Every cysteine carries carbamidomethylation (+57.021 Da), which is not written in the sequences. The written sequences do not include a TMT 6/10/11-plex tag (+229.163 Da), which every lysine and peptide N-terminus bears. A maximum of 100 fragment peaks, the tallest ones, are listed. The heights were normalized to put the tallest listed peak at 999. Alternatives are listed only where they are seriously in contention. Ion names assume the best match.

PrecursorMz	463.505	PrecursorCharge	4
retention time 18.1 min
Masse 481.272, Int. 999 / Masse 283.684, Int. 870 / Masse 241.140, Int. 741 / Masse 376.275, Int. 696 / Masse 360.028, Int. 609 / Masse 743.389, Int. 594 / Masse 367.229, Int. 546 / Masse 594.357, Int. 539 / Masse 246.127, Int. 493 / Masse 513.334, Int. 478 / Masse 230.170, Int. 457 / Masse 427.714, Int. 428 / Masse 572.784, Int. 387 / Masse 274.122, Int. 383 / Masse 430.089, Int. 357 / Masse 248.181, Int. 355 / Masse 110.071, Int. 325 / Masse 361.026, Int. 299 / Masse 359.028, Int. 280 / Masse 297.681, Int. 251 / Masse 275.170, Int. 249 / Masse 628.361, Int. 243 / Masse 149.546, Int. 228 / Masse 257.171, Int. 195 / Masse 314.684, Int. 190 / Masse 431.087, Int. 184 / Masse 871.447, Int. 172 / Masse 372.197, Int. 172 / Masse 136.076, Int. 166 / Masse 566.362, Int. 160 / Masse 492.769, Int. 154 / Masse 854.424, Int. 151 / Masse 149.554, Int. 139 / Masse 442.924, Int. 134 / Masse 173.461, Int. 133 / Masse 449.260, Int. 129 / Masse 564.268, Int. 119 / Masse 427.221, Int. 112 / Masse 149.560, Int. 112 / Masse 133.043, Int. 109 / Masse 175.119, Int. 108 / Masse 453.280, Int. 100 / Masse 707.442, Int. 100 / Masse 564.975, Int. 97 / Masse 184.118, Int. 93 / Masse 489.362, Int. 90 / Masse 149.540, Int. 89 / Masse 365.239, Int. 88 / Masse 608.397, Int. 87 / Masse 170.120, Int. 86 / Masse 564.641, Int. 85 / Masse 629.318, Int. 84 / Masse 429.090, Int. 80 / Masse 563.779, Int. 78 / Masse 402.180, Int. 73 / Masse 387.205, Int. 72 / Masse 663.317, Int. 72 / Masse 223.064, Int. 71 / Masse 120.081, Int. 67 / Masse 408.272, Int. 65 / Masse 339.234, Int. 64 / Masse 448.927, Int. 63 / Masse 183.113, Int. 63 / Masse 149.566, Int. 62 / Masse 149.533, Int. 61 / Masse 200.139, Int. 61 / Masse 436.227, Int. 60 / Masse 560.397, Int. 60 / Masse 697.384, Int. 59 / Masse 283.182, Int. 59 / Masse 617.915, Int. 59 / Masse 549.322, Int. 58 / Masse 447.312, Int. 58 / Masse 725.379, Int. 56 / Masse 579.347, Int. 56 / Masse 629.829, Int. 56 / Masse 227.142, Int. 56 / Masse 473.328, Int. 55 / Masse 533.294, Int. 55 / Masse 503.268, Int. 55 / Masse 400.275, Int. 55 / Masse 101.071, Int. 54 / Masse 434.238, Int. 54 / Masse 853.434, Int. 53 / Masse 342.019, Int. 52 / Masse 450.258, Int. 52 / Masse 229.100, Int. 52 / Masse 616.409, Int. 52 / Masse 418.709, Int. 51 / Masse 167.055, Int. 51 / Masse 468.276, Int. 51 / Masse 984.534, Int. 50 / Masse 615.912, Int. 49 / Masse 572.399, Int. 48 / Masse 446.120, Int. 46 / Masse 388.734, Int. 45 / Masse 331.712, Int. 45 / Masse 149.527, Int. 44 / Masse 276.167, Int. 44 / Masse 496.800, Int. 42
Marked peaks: y1 = 376.275, y2 = 513.334, y2^2+ = 257.171, y3 = 628.361, y3^2+ = 314.684, y4 = 743.389, y4^2+ = 372.197, y5 = 871.447, y5^2+ = 436.227, y6 = 984.534, y6^2+ = 492.769, y7^2+ = 572.784, b1 = 367.229, b1^2+ = 184.118, b2 = 481.272, b2^2+ = 241.140, b3 = 594.357, b3^2+ = 297.681, b4 = 707.442, b5^2+ = 434.238, y4-18 = 725.379, y5-18 = 853.434, y5-17 = 854.424, y5-18^2+ = 427.221, y5-17^2+ = 427.714, y7-18^2+ = 563.779, y7-17^2+ = 564.268, a1 = 339.234, a2 = 453.280, a3 = 566.362, int. IC-28 = 246.127, int. IC = 274.122, int. IIC = 387.205, int. CLQ = 402.180, immonium Q = 101.071, immonium H = 110.071, immonium C(cam) = 133.043, intact tag = 230.170
Peptide call: HNIICLQN(deam)DHK (confidence 0.99)
Modifications: deamidation on N8; Chemical formula: C74[13C]8H133N21[15N]2O23S; Bonds covered: 10 of 10; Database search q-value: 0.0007; From protein: 26S proteasome non-ATPase regulatory subunit 9 (PSMD9, O00233); Taxon: Homo sapiens; Observed mass: 1849.991 Da

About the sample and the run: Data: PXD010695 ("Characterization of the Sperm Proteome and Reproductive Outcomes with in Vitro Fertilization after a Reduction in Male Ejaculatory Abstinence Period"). Material from Homo sapiens was analysed. Recorded for this sample: material: sperm from semen; clinical group: normal. Digestion: trypsin. Instrument: Orbitrap Fusion; fragmentation: HCD.